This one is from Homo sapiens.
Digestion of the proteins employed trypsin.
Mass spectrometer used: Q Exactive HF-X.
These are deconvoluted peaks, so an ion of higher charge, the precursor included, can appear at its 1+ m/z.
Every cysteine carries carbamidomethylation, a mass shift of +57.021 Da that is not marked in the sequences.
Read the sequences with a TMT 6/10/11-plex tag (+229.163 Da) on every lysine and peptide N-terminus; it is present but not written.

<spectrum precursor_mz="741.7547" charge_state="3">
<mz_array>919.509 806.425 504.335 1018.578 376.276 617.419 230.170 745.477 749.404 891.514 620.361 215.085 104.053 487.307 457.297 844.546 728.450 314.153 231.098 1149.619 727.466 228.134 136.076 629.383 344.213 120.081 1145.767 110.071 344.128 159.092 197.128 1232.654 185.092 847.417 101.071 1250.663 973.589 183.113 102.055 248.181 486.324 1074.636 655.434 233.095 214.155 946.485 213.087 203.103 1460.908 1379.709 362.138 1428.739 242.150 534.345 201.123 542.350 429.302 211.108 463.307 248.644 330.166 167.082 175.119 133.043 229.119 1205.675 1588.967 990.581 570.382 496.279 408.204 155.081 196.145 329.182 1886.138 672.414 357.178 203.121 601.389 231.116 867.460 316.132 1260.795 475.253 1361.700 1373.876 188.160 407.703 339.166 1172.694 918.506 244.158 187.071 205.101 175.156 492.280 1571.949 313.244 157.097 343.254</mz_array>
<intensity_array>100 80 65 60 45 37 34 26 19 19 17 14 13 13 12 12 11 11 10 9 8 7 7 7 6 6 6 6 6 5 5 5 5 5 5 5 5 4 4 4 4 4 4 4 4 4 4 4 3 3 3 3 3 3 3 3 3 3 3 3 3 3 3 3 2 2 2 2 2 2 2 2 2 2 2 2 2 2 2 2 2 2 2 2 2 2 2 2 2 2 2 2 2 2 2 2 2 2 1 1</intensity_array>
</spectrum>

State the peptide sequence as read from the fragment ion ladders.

Precursor neutral mass is 2222.242 Da (m/z 741.7547, charge state 3+).

The y series goes from the C-terminus, and its starting value is water plus a proton (19.018):
y1 376.276: +357.258 = K(+229.16)
y2 504.335: +128.059 = Q
y3 617.419: +113.084 = L/I
y4 745.477: +128.058 = Q
y5 844.546: +99.069 = V
y6 973.589: +129.043 = E
y7 1074.636: +101.047 = T
y8 1205.675: +131.039 = M
Remainder from the last y ion to MH+: 1017.57 = an open gap

From the N-terminus, the b series, with one proton (1.007) as its origin:
b1 344.213: +343.206 = N with the terminal +229.16
b2 457.297: +113.084 = L/I
b3 620.361: +163.064 = Y
b4 749.404: +129.043 = E
b5 806.425: +57.021 = G
b6 919.509: +113.084 = L/I
b7 1018.578: +99.069 = V
b8 1149.619: +131.041 = M
b9 1250.663: +101.044 = T
b10 1379.709: +129.046 = E

Answer: the peptide is NLYEGLVMTEVQIQK, with calculated mass 2222.239 Da. The masses do not tell L from I, so that choice is not read from the ladders.

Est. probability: 99%
Labelled peaks:
y1: 376.28
y2: 504.34
y3: 617.42
y4: 745.48
y5: 844.55
y6: 973.59
y7: 1074.64
y8: 1205.68
b1: 344.21
b2: 457.30
b3: 620.36
b4: 749.40
b5: 806.43
b6: 919.51
b7: 1018.58
b8: 1149.62
b9: 1250.66
b10: 1379.71
y2-18: 486.32
y2-17: 487.31
y2-17^2: 244.16
y4-18: 727.47
y4-17: 728.45
b9-18: 1232.65
b10-18: 1361.70
a2: 429.30
a6: 891.51
a7: 990.58
EG internal: 187.07
EV-28 internal: 201.12
TE-28 internal: 203.10
VM-28 internal: 203.12
MT-28 internal: 205.10
EV-18 internal: 211.11
TE-18 internal: 213.09
QI-28 internal: 214.16
MT-18 internal: 215.09
VQ internal: 228.13
EV internal: 229.12
TE internal: 231.10
VM internal: 231.12
MT internal: 233.10
QI internal: 242.15
TEV internal: 330.17
EVQ-18 internal: 339.17
MTE-18 internal: 344.13
EVQ internal: 357.18
MTE internal: 362.14
imm Q: 101.07
imm E: 102.06
imm M: 104.05
imm Y: 136.08
whole tag: 230.17